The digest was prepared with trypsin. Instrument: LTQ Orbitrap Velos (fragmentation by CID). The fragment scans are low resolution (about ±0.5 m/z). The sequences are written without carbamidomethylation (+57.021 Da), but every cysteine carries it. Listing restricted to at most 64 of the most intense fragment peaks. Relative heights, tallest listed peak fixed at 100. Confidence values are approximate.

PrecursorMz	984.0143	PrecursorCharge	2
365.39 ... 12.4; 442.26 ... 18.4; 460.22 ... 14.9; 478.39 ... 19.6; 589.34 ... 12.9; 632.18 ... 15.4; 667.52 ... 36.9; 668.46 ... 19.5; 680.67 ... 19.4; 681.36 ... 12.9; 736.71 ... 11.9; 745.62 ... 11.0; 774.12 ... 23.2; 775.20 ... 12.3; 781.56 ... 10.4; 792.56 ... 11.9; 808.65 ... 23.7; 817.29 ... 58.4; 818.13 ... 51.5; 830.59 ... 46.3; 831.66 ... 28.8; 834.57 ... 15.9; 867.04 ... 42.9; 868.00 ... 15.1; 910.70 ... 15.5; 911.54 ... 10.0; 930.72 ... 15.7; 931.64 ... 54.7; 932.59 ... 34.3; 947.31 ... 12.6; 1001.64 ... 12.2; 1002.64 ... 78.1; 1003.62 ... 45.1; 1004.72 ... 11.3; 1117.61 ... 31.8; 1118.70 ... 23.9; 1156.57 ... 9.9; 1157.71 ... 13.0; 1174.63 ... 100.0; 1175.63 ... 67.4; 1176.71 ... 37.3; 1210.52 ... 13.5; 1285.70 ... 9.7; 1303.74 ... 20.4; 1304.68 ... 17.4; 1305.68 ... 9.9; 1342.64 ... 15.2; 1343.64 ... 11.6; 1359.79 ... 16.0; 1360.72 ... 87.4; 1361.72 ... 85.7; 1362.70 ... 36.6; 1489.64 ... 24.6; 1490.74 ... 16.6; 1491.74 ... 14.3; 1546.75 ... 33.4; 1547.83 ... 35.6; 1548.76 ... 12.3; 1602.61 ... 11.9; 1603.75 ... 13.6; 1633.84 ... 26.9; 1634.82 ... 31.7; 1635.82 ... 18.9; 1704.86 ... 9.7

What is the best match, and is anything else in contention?
FSVSGEGEGDATYGK(+4.03)LTLK(+4.03)
Posterior probability: 0.99

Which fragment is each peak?
y11 1174.63, y13 1360.72, y13+i 1361.72, y9 1002.64, y11+i 1175.63, y16²⁺ 817.29, y8 931.64, y7 830.59, y9+i 1003.62, y17²⁺ 867.04, y6 667.52, y15+i 1547.83, y8+i 932.59, y15 1546.75, y10 1117.61, y16+i 1634.82, y7+i 831.66, y16 1633.84, b15 1489.64, y10+i 1118.70, y15²⁺ 774.12, y12 1303.74, y4 478.39, y6+i 668.46, y12+i 1304.68, b15+i 1490.74, y18²⁺ 910.70, b5-H2O 460.22, b16+i 1603.75, y11-NH3 1157.71, b6-H2O 589.34, y13²⁺ 681.36, b10-H2O 947.31, b16 1602.61, y12-H2O 1285.70

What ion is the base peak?
At m/z 1174.63: y11, corresponding to the last 11 residues (GDATYGKLTLK), charge 1+.